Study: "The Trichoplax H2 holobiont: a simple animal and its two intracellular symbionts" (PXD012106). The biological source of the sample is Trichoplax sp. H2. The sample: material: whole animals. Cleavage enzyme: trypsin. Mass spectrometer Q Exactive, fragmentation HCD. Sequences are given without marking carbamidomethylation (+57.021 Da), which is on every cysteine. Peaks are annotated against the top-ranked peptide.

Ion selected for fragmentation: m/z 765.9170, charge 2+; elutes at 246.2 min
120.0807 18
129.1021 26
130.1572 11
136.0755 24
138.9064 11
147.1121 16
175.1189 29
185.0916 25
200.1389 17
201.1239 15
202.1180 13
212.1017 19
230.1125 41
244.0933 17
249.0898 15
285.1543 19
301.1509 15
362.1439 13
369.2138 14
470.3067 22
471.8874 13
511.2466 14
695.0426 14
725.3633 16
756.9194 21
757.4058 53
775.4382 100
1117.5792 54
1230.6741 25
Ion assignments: 120.08 -> imm F, 175.12 -> y(1), 202.12 -> a(2), 212.10 -> b(2)-H2O, 230.11 -> b(2), 285.15 -> NIG internal, 301.15 -> b(3), 470.31 -> y(4), 511.25 -> b(5)-H2O, 756.92 -> p-H2O++, 757.41 -> p-NH3++, 775.44 -> y(7), 1117.58 -> y(10), 1230.67 -> y(11)
Likeliest peptide: QTALDNIGFTPVVR (90%)
Mods: none
Precursor error: -0.5 ppm
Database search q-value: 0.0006
Protein: Cystathionine beta-synthase (TRIADDRAFT_30632, B3S7J1)
Location: 47-60
Measured neutral mass: 1529.819 Da